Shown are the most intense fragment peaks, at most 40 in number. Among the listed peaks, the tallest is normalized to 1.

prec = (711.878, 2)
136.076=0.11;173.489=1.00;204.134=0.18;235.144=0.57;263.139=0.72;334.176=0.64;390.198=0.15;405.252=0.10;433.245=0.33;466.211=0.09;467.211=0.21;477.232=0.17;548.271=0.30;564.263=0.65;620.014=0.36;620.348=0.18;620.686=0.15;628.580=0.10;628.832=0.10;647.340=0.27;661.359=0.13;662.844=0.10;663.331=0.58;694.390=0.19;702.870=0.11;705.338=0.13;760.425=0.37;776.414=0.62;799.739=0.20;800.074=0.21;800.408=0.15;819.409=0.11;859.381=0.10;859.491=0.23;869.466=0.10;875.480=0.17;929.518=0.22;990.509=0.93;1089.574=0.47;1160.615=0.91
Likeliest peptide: VYAVDVLVSSGEGK
Conf.: secure
Could also be: none
Chemical formula: C63H103N15O22; Share of listed intensity explained: 69%; Bonds covered: 10 of 13; Cleavage: one end was not made by the enzyme; Stretches of unproven order: V1-Y2, G11-E12, G13-K14
Peak assignments:
immonium Y 136.08
y2 204.13
a2 235.14
b2 263.14
b3 334.18
y4 390.20
a4 405.25
b4 433.25
y5 477.23
b5 548.27
y6 564.26
b6 647.34
y7 663.33
prec-H2O++ 702.87
b7 760.43
y8 776.41
b8 859.49
y9 875.48
y10 990.51
y11 1089.57
y12 1160.62

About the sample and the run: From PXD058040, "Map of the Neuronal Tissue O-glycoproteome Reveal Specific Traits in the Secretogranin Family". Organism of origin: Homo sapiens. The sample: strain: SH-SY5Y; material: conditioned culture medium (secretome); genotype: wild type; medium: serum-free RPMI. Proteins were proteolysed with trypsin. Spectra were recorded on Orbitrap Fusion using HCD fragmentation.